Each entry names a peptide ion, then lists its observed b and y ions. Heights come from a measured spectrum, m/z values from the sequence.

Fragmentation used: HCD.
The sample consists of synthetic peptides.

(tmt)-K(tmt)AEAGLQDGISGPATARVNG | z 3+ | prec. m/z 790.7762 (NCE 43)
190.082, 3% <y2> | 289.151, 3% <y3> | 294.218, 11% <b1²⁺> | 329.736, 10% <b2²⁺> | 393.217, 2% <y8²⁺> |
394.258, 65% <b3²⁺> | 429.776, 42% <b4²⁺> | 445.252, 6% <y4> | 458.287, 100% <b5²⁺> | 514.829, 30% <b6²⁺> |
516.289, 12% <y5> | 578.858, 26% <b7²⁺> | 587.428, 23% <b1> | 617.337, 15% <y6> | 636.372, 57% <b8²⁺> |
658.465, 8% <b2> | 664.882, 39% <b9²⁺> | 688.374, 14% <y7> | 721.424, 4% <b10²⁺> | 764.940, 2% <b11²⁺> |
785.426, 22% <y8> | 787.508, 19% <b3> | 793.451, 2% <b12²⁺> | 842.448, 34% <y9> | 858.545, 13% <b4> |
915.566, 24% <b5> | 929.480, 53% <y10> | 1028.651, 7% <b6> | 1042.564, 8% <y11> | 1099.585, 34% <y12> |
1156.709, 2% <b7> | 1214.612, 10% <y13> | 1271.736, 5% <b8> | 1328.757, 3% <b9> | 1342.671, 3% <y14>

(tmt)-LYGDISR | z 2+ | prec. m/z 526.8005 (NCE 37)
175.119, 38% <y1> | 262.151, 5% <y2> | 343.254, 19% <b1> | 375.235, 68% <y3> | 490.262, 2% <y4> |
506.318, 8% <b2> | 547.283, 6% <y5> | 563.339, 6% <b3> | 678.366, 100% <b4> | 710.347, 21% <y6> |
791.450, 14% <b5> | 878.482, 12% <b6>

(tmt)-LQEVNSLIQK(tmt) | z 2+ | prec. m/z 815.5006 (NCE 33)
343.254, 100% <b1> | 376.276, 86% <y1> | 471.313, 14% <b2> | 504.334, 43% <y2> | 600.355, 29% <b3> |
617.418, 29% <y3> | 699.424, 29% <b4> | 813.467, 14% <b5> | 900.499, 14% <b6> | 931.577, 29% <y6> |
1030.646, 14% <y7> | 1126.667, 14% <b8> | 1287.747, 14% <y9>